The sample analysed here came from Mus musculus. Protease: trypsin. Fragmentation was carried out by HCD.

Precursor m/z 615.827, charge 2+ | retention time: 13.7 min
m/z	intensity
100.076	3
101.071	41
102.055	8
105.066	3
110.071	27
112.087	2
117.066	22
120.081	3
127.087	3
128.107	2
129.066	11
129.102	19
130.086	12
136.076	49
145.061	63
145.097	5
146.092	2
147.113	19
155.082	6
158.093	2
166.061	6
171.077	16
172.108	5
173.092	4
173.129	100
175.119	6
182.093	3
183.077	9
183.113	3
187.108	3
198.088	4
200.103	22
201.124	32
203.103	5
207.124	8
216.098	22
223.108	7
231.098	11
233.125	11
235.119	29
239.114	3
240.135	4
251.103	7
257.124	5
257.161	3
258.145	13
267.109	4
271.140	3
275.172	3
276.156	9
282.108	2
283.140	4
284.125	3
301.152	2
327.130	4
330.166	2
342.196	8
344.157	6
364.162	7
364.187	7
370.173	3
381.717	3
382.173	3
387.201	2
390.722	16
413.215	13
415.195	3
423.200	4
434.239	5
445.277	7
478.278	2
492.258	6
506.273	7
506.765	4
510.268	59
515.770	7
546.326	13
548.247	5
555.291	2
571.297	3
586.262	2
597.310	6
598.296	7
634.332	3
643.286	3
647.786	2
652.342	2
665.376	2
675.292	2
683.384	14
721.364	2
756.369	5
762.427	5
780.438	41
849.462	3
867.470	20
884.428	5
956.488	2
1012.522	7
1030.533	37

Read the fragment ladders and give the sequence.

A neutral mass of 1229.639 Da follows from the precursor at m/z 615.827 with charge 2+.

y series, read from the C-terminus, beginning at water plus a proton (19.018):
y1 147.113: +128.095 = K
y2 275.172: +128.059 = Q
y4 445.277: +170.105 = a gap that fits A + V, or G + L/I (order open)
y5 546.326: +101.049 = T
y6 683.384: +137.058 = H
y7 780.438: +97.054 = P
y8 867.470: +87.032 = S
y9 1030.533: +163.063 = Y
Between the last y ion and the whole peptide (MH+): 200.11 = a gap that fits L/I + S, or T + V (order open)

b ladder (N-terminus first), start = proton (1.007):
b2 201.124: +200.117 = a gap that fits L/I + S, or T + V (order open)
b3 364.187: +163.063 = Y
b ion 956.488: +592.301 = a stretch that the mass alone does not identify
The gap from the last b ion to the whole peptide (MH+, less water) is 256.15, which corresponds to a gap that fits K + Q (order open)

From these steps alone: <gap 200.117>YSPHT<gap 170.105>QK.

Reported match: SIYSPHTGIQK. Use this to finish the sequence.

The gap of 200.117 is SI, calculated 200.116.
The gap of 170.105 is GI, calculated 170.106.
Calculated mass 1229.640 Da; observed 1229.639 Da.

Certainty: 99%
Identified fragments:
m/z 173.129: a2
m/z 136.076: immonium Y
m/z 780.438: y7
m/z 101.071: immonium Q
m/z 1030.533: y9
m/z 201.124: b2
m/z 235.119: int(PH)
m/z 110.071: immonium H
m/z 867.470: y8
m/z 147.113: y1
m/z 129.102: y1-H2O
m/z 390.722: y7²⁺
m/z 683.384: y6
m/z 546.326: y5
m/z 258.145: y2-NH3
m/z 130.086: y1-NH3
m/z 207.124: int(PH-CO)
m/z 342.196: y6²⁺
m/z 364.187: b3
m/z 223.108: int(YS-CO)
m/z 515.770: y9²⁺
m/z 445.277: y4
m/z 506.273: int(PHTGI)
m/z 1012.522: y9-H2O
m/z 251.103: int(YS)
m/z 762.427: y7-H2O
m/z 434.239: y8²⁺
m/z 423.200: int(SPHT)
m/z 506.765: y9-H2O²⁺
m/z 634.332: int(PHTGIQ)
m/z 381.717: y7-H2O²⁺
m/z 257.161: y2-H2O
m/z 849.462: y8-H2O
m/z 183.113: b2-H2O
m/z 275.172: y2
m/z 239.114: int(HT)
m/z 665.376: y6-H2O
m/z 956.488: b9